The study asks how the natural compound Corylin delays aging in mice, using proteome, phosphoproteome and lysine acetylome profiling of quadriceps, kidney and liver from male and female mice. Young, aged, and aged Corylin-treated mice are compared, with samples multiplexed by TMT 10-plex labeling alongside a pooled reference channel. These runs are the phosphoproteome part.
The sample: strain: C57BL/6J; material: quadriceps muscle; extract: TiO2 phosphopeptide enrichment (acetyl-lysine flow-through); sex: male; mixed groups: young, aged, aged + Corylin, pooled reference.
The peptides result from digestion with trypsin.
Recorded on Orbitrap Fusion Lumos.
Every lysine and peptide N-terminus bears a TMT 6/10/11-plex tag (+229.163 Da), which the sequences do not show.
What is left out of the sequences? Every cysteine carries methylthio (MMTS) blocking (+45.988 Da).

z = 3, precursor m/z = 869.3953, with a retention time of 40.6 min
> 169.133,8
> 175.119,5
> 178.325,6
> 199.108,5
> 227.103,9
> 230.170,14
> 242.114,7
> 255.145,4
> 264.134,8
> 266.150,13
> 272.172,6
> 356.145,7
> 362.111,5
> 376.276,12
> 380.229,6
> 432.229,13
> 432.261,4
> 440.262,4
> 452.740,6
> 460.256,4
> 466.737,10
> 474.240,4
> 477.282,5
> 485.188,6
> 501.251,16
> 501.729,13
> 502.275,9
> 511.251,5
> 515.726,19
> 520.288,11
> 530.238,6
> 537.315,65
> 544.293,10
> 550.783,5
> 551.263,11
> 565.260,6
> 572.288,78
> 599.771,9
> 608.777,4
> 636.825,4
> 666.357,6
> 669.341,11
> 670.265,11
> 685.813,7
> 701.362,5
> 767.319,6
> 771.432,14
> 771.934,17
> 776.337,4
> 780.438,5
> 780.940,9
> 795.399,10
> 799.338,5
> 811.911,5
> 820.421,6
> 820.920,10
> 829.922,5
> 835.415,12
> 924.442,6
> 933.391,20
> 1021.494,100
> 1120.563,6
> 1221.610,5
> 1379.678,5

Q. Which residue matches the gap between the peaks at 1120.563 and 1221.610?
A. The spacing comes out at 101.047. That corresponds to threonine (T), residue mass 101.048.

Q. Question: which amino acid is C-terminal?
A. Arginine (R)

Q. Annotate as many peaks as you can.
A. {"175.119": "y1", "272.172": "y2", "440.262": "y4", "537.315": "y5", "666.357": "y6", "795.399": "y7", "924.442": "y8", "1021.494": "y9", "511.251": "y9 2+", "1120.563": "y10", "1221.610": "y11", "1379.678": "y13", "432.229": "b2", "670.265": "b4", "767.319": "b5", "255.145": "y2-NH3", "520.288": "y5-NH3", "501.251": "b3-H3PO4", "572.288": "b4-H3PO4", "669.341": "b5-H3PO4", "933.391": "b7-H3PO4", "199.108": "int. PE-CO", "227.103": "int. PE", "266.150": "int. APP", "356.145": "int. PEE", "362.111": "int. PPS[+79.9663]", "485.188": "int. PEEE", "230.170": "tag ion"}

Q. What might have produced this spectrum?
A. SDS[+79.9663]APPS[+79.9663]PVSATVPEEEPPAPR, 0.98

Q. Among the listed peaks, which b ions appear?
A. b2, b4 and b5.

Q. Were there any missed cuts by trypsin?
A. Missed sites: 0.

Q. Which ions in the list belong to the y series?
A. y1, y2, y4, y5, y6, y7, y8, y9, y10, y11 and y13.

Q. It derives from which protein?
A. Junctophilin-2 (Jph2, Q9ET78), residues 591 to 612.